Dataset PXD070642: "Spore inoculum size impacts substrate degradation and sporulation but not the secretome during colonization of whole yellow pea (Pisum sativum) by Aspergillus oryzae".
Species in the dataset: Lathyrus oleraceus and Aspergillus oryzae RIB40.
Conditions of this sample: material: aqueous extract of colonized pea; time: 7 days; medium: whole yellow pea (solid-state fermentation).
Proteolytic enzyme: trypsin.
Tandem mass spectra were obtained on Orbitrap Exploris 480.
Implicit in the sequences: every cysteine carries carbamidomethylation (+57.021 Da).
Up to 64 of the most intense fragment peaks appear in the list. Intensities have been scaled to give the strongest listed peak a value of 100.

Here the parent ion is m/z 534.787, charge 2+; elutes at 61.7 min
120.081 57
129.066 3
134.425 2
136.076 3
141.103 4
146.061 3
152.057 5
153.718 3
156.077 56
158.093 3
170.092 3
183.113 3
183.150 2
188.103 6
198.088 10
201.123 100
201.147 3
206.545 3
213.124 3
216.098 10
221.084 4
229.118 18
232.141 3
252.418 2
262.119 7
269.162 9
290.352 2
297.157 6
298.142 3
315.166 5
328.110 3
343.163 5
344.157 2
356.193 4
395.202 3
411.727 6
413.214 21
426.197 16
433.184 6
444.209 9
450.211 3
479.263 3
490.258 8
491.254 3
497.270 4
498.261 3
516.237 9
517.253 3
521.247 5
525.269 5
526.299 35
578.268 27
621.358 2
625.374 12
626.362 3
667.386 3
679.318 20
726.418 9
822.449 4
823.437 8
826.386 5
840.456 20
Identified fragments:
156.077,y1
269.162,y2
356.193,y3
413.214,y4
526.299,y5
625.374,y6
726.418,y7
840.456,y8
229.118,b2
343.163,b3
444.209,b4
395.202,y4-H2O
822.449,y8-H2O
823.437,y8-NH3
411.727,y8-H2O++
426.197,b4-H2O
525.269,b5-H2O
201.123,a2
315.166,a3
188.103,internal NT-CO
198.088,internal NT-H2O
216.098,internal NT
Candidate: DINTVLGSIH [0.99]
Chemical formula: C46H77N13O16; Theoretical neutral mass: 1067.5611 Da; Bonds covered: 8 of 9; Specificity: one end was not made by the enzyme